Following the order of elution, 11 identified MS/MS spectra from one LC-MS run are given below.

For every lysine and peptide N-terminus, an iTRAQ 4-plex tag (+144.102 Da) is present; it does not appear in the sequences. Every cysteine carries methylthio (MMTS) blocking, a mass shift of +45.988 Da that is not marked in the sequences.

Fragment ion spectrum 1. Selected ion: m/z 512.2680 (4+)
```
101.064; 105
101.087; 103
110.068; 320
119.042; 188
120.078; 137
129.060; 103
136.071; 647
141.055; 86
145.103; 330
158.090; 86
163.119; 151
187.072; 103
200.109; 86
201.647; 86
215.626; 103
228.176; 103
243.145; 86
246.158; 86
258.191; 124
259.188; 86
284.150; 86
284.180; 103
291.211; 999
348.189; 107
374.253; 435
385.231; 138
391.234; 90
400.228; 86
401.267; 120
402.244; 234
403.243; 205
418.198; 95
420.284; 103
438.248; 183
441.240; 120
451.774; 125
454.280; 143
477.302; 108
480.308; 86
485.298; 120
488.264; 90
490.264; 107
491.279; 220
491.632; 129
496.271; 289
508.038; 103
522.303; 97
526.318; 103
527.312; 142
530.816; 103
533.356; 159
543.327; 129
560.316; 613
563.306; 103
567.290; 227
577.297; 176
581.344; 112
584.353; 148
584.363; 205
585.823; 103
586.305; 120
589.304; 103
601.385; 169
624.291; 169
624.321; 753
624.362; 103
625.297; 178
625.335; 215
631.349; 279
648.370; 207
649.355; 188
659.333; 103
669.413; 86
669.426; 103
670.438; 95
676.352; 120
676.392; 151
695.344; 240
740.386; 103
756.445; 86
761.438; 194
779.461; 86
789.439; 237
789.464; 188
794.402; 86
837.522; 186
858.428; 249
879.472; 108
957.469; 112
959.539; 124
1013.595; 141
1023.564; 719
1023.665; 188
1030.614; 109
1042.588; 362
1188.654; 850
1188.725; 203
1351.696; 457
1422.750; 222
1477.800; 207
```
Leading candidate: REM[Oxidation]VILGTQYAGEM[Oxidation]K
Estimated confidence: 99%
Peak assignments:
m/z 291.211: y1
m/z 438.248: y2
m/z 567.290: y3
m/z 284.150: y3 2+
m/z 624.321: y4
m/z 695.344: y5
m/z 858.428: y6
m/z 577.297: b3
m/z 676.352: b4
m/z 789.439: b5
m/z 451.774: b6 2+
m/z 959.539: b7
m/z 1188.654: b9
m/z 1351.696: b10
m/z 1422.750: b11
m/z 740.386: b12 2+
m/z 374.253: y2-CH4SO
m/z 560.316: y4-CH4SO
m/z 631.349: y5-CH4SO
m/z 659.333: b4-NH3
m/z 1042.588: b8-H2O
m/z 585.823: b9-H2O 2+
m/z 586.305: b9-NH3 2+
m/z 761.438: a5
m/z 496.271: parent-CH4SO 4+

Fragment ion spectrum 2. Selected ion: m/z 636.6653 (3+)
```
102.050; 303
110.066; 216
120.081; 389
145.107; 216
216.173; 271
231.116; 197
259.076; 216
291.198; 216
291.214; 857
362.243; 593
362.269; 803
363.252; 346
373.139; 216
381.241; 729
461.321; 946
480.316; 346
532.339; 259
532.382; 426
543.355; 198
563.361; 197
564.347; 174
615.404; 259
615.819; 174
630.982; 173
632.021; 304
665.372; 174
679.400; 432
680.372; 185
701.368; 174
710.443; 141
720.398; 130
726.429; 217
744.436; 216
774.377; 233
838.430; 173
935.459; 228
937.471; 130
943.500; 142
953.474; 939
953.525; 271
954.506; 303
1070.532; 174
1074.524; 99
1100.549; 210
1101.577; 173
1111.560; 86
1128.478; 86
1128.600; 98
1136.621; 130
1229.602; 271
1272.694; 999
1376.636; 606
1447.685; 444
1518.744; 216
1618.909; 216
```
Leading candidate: VHVTQEDFEM[Oxidation]AVAK
Estimated confidence: 99%
Peak assignments:
m/z 291.214: y1
m/z 461.321: y3
m/z 679.400: y5
m/z 1070.532: y8
m/z 381.241: b2
m/z 953.474: b7
m/z 1100.549: b8
m/z 1229.602: b9
m/z 1376.636: b10
m/z 1447.685: b11
m/z 744.436: y6-CH4SO
m/z 935.459: b7-H2O
m/z 630.982: parent-NH3 3+
m/z 373.139: internal-QED
m/z 120.081: imm(F)

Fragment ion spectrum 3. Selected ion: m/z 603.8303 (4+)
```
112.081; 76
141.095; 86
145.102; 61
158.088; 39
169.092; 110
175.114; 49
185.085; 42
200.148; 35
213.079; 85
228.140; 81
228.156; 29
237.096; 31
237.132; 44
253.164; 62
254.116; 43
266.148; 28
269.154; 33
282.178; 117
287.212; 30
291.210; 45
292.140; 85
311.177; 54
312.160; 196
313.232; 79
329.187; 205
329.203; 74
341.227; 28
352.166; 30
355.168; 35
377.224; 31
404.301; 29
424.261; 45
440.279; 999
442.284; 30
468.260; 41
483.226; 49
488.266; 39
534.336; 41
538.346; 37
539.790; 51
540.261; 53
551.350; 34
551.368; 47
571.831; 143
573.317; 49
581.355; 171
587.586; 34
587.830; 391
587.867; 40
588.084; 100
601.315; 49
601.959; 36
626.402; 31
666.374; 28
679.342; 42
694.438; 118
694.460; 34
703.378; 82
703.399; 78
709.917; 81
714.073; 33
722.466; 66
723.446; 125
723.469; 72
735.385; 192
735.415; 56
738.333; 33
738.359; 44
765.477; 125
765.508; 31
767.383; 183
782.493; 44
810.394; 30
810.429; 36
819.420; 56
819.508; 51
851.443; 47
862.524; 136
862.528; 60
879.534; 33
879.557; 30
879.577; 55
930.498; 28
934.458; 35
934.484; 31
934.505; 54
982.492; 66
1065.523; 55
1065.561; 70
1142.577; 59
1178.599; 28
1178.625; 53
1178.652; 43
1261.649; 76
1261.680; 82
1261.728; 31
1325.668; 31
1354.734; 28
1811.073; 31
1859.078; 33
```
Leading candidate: M[Oxidation]IM[Oxidation]ATNRPDVLDPALLRPGR
Estimated confidence: 90%
Peak assignments:
m/z 329.187: y3
m/z 782.493: y7
m/z 879.557: y8
m/z 440.279: y8 2+
m/z 709.917: y13 2+
m/z 292.140: b1
m/z 767.383: b12 2+
m/z 468.260: y4-NH3
m/z 581.355: y5-NH3
m/z 694.438: y6-NH3
m/z 765.477: y7-NH3
m/z 862.524: y8-NH3
m/z 341.227: b2-CH4SO
m/z 488.266: b3-CH4SO
m/z 930.498: b7-CH4SO
m/z 1142.577: b9-CH4SO
m/z 587.830: parent-CH4SO 4+
m/z 282.178: internal-PAL
m/z 540.261: internal-PDVLD
m/z 551.368: internal-PALLR
m/z 588.084: parent-CH4SO 4+ 13C

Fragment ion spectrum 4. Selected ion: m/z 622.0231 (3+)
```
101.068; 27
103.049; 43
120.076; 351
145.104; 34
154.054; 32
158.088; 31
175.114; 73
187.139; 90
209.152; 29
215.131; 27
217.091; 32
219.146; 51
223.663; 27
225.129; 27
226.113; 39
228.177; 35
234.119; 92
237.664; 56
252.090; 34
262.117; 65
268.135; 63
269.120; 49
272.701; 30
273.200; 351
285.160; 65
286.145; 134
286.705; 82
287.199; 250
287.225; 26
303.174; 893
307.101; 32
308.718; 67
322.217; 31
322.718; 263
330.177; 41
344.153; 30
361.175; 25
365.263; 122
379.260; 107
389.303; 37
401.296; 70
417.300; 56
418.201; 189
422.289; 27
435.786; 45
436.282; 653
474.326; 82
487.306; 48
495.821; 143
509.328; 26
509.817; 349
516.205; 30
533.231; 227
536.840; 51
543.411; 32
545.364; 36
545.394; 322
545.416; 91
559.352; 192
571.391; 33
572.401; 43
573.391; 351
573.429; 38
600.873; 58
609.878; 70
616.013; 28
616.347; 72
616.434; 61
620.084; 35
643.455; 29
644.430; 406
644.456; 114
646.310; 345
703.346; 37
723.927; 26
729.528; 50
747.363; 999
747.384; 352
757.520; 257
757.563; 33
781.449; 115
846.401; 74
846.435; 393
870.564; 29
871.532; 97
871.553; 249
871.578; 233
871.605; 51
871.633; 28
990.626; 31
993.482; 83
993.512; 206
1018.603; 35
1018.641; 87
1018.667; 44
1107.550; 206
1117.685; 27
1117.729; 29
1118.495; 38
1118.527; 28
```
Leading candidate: KGVAINFVTLDDQR
Estimated confidence: 99%
Peak assignments:
m/z 303.174: y2
m/z 418.201: y3
m/z 533.231: y4
m/z 646.310: y5
m/z 747.363: y6
m/z 846.435: y7
m/z 993.512: y8
m/z 1107.550: y9
m/z 417.300: b1
m/z 474.326: b2
m/z 237.664: b2 2+
m/z 573.391: b3
m/z 287.199: b3 2+
m/z 644.430: b4
m/z 322.718: b4 2+
m/z 757.520: b5
m/z 379.260: b5 2+
m/z 871.553: b6
m/z 436.282: b6 2+
m/z 1018.641: b7
m/z 509.817: b7 2+
m/z 1117.685: b8
m/z 559.352: b8 2+
m/z 609.878: b9 2+
m/z 723.927: b11 2+
m/z 781.449: b12 2+
m/z 286.145: y2-NH3
m/z 516.205: y4-NH3
m/z 600.873: b9-H2O 2+
m/z 545.394: a3
m/z 616.434: a4
m/z 990.626: a7
m/z 616.013: parent-H2O 3+
m/z 616.347: parent-NH3 3+
m/z 262.117: internal-NF

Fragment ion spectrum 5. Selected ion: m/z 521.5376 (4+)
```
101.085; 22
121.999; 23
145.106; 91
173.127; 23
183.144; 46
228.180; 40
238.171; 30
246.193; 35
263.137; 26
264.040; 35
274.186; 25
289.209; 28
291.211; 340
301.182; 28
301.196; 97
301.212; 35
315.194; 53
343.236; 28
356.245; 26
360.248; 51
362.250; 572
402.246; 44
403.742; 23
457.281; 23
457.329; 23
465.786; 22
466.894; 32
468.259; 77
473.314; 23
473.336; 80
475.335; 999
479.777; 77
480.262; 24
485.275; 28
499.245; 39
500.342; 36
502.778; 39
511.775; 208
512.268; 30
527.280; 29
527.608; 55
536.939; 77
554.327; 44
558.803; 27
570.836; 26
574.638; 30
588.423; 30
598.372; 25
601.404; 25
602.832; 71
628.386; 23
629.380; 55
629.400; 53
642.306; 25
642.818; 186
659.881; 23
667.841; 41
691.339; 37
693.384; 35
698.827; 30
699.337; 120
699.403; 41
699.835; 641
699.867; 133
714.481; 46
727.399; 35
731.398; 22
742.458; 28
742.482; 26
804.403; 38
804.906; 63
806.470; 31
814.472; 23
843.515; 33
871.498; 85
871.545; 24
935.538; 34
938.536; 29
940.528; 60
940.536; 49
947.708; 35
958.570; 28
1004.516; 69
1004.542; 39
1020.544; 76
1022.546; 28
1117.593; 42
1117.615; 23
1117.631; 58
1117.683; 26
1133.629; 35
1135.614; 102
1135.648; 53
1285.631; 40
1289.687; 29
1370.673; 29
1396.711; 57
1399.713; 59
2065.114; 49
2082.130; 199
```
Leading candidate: M[Oxidation]KELESICNPIIAK
Estimated confidence: 99%
Peak assignments:
m/z 291.211: y1
m/z 362.250: y2
m/z 475.335: y3
m/z 238.171: y3 2+
m/z 588.423: y4
m/z 343.236: y5 2+
m/z 693.384: b3
m/z 806.470: b4
m/z 403.742: b4 2+
m/z 468.259: b5 2+
m/z 1022.546: b6
m/z 511.775: b6 2+
m/z 1135.614: b7
m/z 642.818: b8 2+
m/z 699.835: b9 2+
m/z 804.906: b11 2+
m/z 274.186: y1-NH3
m/z 457.329: y3-H2O
m/z 500.342: b2-CH4SO
m/z 1004.542: b6-H2O
m/z 502.778: b6-H2O 2+
m/z 1117.615: b7-H2O
m/z 402.246: internal-KE

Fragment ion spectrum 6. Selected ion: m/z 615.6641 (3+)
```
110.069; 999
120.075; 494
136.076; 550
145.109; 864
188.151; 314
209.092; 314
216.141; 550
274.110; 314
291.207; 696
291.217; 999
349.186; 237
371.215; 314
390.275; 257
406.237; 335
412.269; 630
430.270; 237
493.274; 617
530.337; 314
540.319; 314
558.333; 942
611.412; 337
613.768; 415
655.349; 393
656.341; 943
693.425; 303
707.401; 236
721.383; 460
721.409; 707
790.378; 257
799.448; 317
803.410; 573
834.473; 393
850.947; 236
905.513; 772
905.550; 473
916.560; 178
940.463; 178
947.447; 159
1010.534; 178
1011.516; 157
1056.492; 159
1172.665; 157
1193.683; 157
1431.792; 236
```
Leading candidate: AITQYIAHFYSDK
Estimated confidence: 99%
Peak assignments:
m/z 291.217: y1
m/z 406.237: y2
m/z 493.274: y3
m/z 656.341: y4
m/z 803.410: y5
m/z 940.463: y6
m/z 1011.516: y7
m/z 430.270: b3
m/z 558.333: b4
m/z 721.409: b5
m/z 834.473: b6
m/z 905.513: b7
m/z 412.269: b3-H2O
m/z 540.319: b4-H2O
m/z 188.151: a1
m/z 110.069: imm(H)
m/z 136.076: imm(Y)
m/z 145.109: whole tag

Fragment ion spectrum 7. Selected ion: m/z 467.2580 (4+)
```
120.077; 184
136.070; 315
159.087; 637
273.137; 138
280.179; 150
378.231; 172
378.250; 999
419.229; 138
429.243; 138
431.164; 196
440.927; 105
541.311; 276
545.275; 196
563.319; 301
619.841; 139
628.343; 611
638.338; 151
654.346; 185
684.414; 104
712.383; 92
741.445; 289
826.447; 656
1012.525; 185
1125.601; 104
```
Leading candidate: HFPSVNWLISYSK
Estimated confidence: 99%
Peak assignments:
m/z 378.250: y2
m/z 541.311: y3
m/z 628.343: y4
m/z 429.243: b2
m/z 712.383: b5
m/z 826.447: b6
m/z 1012.525: b7
m/z 1125.601: b8
m/z 619.841: b9 2+
m/z 654.346: b10-H2O 2+

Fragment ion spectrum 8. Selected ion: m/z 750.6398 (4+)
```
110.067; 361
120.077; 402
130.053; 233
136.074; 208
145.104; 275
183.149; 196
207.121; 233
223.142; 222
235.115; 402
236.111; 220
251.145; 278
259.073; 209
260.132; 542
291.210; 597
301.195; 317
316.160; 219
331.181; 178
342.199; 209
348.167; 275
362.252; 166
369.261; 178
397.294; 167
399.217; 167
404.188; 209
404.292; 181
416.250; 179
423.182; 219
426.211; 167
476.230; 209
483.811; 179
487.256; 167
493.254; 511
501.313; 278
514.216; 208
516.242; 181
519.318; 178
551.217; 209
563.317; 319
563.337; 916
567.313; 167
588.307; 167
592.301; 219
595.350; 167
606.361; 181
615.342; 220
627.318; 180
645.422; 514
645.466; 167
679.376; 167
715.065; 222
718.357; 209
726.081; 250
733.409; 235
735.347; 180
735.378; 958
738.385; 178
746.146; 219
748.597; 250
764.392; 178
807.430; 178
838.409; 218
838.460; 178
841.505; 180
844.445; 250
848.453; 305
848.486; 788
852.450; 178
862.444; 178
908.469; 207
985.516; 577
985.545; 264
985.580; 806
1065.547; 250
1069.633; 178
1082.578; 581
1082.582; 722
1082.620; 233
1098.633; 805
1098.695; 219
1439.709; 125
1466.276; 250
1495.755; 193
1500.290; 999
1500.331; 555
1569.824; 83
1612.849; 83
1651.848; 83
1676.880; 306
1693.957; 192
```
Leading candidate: DIKPENILM[Oxidation]DSDLEPHIGDFGLAR
Estimated confidence: 90%
Peak assignments:
m/z 563.337: y5
m/z 735.378: y7
m/z 848.453: y8
m/z 985.516: y9
m/z 493.254: y9 2+
m/z 1082.578: y10
m/z 1439.709: y13
m/z 260.132: b1
m/z 645.422: b3
m/z 985.545: b6
m/z 1098.633: b7
m/z 606.361: b8 2+
m/z 838.409: b12 2+
m/z 718.357: y7-NH3
m/z 1065.547: y10-NH3
m/z 746.146: parent-H2O 4+
m/z 567.313: internal-PENIL
m/z 120.077: imm(F)

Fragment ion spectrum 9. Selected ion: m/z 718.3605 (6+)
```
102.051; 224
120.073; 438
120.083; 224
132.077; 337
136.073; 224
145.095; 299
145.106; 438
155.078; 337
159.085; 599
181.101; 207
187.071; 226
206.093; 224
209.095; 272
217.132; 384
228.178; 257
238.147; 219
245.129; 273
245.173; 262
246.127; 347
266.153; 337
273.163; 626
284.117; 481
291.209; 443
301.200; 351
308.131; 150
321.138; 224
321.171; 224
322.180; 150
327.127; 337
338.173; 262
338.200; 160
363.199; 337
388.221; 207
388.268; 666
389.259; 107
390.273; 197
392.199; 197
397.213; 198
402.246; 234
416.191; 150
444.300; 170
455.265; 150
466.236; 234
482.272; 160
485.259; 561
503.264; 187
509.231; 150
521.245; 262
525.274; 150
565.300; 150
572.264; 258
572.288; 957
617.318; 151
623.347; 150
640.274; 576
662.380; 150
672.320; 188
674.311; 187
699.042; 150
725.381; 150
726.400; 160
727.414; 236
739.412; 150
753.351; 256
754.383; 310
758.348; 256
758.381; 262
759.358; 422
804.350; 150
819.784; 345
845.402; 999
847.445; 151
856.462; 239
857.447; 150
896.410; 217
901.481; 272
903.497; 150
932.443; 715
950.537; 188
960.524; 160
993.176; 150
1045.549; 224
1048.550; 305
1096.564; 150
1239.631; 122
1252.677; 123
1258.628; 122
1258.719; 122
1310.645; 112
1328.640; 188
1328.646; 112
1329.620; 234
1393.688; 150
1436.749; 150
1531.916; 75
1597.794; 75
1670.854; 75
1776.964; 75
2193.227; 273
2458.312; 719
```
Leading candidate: QPIGTSAQTDKDYKEPPPAPFFEPGELSSWSFYR
Estimated confidence: 90%
Peak assignments:
m/z 485.259: y3
m/z 572.288: y4
m/z 758.348: y5
m/z 845.402: y6
m/z 932.443: y7
m/z 1328.640: y11
m/z 273.163: b1
m/z 847.445: b13 2+
m/z 699.042: b15 3+
m/z 1096.564: b16 2+
m/z 819.784: b19 3+
m/z 993.176: b23 3+
m/z 1310.645: y11-H2O
m/z 245.173: a1
m/z 266.153: internal-PPA
m/z 392.199: internal-PFF
m/z 397.213: internal-PGEL
m/z 503.264: internal-DKD
m/z 521.245: internal-PFFE
m/z 120.083: imm(F)
m/z 136.073: imm(Y)

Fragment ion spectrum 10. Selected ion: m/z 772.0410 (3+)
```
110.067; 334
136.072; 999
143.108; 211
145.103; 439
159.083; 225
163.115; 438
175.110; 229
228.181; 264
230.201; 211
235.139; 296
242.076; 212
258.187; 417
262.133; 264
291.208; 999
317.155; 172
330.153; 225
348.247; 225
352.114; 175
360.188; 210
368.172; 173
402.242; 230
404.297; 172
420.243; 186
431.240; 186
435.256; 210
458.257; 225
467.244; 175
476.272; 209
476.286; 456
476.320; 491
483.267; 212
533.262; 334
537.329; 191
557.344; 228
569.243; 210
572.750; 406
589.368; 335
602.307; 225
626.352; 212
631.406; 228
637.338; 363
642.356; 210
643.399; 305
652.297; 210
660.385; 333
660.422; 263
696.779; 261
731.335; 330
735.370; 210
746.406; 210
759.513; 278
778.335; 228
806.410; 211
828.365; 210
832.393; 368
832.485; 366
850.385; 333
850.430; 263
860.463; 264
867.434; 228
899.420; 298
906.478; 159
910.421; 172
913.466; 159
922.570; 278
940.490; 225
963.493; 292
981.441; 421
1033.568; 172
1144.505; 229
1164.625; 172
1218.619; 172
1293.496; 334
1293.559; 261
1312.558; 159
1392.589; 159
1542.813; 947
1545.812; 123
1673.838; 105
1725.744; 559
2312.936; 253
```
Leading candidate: ATSESETMYCVYVAIGQK
Estimated confidence: 90%
Peak assignments:
m/z 476.286: y3
m/z 589.368: y4
m/z 660.422: y5
m/z 533.262: b4
m/z 850.385: b7
m/z 981.441: b8
m/z 1144.505: b9
m/z 1293.496: b10
m/z 1725.744: b14
m/z 402.242: y2-NH3
m/z 643.399: y5-NH3
m/z 731.335: b6-H2O
m/z 832.393: b7-H2O

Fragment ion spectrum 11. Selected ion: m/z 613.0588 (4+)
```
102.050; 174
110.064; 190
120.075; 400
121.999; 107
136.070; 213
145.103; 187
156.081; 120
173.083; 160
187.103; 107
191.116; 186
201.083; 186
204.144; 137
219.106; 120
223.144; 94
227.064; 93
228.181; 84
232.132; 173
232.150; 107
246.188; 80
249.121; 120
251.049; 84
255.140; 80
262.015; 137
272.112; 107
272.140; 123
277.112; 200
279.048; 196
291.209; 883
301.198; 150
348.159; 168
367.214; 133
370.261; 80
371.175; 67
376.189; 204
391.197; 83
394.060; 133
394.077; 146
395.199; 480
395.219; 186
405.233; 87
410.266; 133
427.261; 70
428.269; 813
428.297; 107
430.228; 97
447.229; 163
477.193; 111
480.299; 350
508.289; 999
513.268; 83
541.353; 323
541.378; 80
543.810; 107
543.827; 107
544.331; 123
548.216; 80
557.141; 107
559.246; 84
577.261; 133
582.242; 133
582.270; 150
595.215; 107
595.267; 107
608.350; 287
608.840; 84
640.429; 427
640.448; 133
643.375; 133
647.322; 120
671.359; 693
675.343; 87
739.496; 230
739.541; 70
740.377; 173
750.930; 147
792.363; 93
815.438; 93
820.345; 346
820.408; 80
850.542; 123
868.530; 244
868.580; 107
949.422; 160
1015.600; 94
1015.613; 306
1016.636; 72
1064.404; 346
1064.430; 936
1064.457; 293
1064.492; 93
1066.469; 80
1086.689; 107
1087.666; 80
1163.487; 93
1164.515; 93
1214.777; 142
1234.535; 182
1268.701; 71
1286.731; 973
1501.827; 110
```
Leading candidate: SYLYCEDVAEAFEVVLHK
Estimated confidence: 99%
Peak assignments:
m/z 291.209: y1
m/z 428.269: y2
m/z 541.353: y3
m/z 640.429: y4
m/z 739.496: y5
m/z 868.530: y6
m/z 1015.600: y7
m/z 543.827: y8 2+
m/z 608.350: y9 2+
m/z 1286.731: y10
m/z 815.438: y13 2+
m/z 395.199: b2
m/z 508.289: b3
m/z 671.359: b4
m/z 820.345: b5
m/z 1064.430: b7
m/z 1163.487: b8
m/z 1234.535: b9
m/z 410.266: y2-H2O
m/z 850.542: y6-H2O
m/z 1268.701: y10-H2O
m/z 204.144: a1
m/z 367.214: a2
m/z 480.299: a3
m/z 279.048: internal-CE
m/z 376.189: internal-FEV
m/z 394.077: internal-CED
m/z 557.141: internal-YCED
m/z 544.331: y8 2+ 13C

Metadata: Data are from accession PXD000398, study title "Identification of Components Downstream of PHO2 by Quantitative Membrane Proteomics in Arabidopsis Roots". Sampled organism(s): Arabidopsis thaliana. The sample: material: root; fraction: SCX fraction 48. Protease: trypsin. The mass spectrometer was TripleTOF 5600.